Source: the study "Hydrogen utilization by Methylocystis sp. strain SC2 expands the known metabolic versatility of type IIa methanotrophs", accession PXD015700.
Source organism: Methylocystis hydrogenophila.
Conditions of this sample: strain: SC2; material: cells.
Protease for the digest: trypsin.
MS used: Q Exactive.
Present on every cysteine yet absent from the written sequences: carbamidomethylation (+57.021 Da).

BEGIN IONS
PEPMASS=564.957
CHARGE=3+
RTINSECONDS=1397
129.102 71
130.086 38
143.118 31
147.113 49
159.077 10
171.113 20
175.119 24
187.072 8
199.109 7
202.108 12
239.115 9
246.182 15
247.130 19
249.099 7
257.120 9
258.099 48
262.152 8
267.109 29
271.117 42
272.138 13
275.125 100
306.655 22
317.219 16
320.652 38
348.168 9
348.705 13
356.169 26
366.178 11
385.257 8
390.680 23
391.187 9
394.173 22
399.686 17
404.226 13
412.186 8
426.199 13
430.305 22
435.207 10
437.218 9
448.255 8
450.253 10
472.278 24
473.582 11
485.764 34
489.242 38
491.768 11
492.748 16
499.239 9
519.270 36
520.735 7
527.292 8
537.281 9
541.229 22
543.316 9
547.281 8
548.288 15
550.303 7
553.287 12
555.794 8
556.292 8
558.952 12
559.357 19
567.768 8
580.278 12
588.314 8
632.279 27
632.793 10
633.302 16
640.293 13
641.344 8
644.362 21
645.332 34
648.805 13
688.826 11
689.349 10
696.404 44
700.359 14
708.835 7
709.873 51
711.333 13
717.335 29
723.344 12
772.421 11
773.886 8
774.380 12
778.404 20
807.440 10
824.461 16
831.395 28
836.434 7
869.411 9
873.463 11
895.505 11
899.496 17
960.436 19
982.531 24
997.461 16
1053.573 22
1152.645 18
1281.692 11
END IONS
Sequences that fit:
1. HHHEVASAQHELGLK | 0.99
Theoretical neutral mass: 1691.8492 Da | Neutral mass: 1691.849 Da
Peak assignments:
129.102  y1-H2O
130.086  y1-NH3
143.118  internal VA-CO
147.113  y1
159.077  internal AS
171.113  internal VA
239.115  internal HE-CO
247.130  a2
249.099  internal HE-H2O
267.109  internal HE
271.117  b4++
275.125  b2
317.219  y3
320.652  b5++
348.168  internal HEV-H2O
348.705  y6++
356.169  b6++
366.178  internal HEV
390.680  b7-H2O++
394.173  b3-H2O
399.686  b7++
404.226  y7-NH3++
412.186  b3
426.199  b8-H2O++
430.305  y4
435.207  b8++
437.218  internal HEVA
448.255  y8++
473.582  y13+++
491.768  y9++
499.239  b9++
519.270  y14+++
527.292  y10++
541.229  b4
558.952  p-H2O+++
567.768  b10++
632.279  b11++
640.293  b5
641.344  y12++
688.826  b12++
696.404  y6
708.835  b13-NH3++
709.873  y13++
711.333  b6
717.335  b13++
773.886  b14++
778.404  y14++
807.440  y7-NH3
824.461  y7
869.411  b8
895.505  y8
982.531  y9
997.461  b9
1053.573  y10
1152.645  y11
1281.692  y12